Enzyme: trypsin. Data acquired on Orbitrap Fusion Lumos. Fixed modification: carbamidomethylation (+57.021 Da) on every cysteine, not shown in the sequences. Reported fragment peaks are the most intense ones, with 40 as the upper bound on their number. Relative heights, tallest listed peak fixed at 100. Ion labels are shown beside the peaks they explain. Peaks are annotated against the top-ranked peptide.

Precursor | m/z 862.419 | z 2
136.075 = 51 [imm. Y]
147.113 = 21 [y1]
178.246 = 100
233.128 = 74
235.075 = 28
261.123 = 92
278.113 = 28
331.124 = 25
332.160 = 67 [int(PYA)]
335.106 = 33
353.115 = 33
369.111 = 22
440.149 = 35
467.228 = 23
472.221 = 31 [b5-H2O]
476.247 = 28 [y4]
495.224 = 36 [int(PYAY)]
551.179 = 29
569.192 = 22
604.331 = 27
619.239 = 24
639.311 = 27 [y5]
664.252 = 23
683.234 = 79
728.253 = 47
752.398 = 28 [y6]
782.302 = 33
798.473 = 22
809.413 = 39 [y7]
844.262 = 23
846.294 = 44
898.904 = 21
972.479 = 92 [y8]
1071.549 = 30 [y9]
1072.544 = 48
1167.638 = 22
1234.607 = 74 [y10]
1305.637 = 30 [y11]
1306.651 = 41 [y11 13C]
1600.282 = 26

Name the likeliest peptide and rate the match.
GTPYAYVYGLYNTNK (99%)

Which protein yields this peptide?
Cell envelope biogenesis protein OmpA (CTM62_09110, A0A2D3L8F9), residues 785 to 799 (not unique: other genes encoding it, 12).

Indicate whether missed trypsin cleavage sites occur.
No.

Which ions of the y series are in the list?
y1, y4, y5, y6, y7, y8, y9, y10 and y11.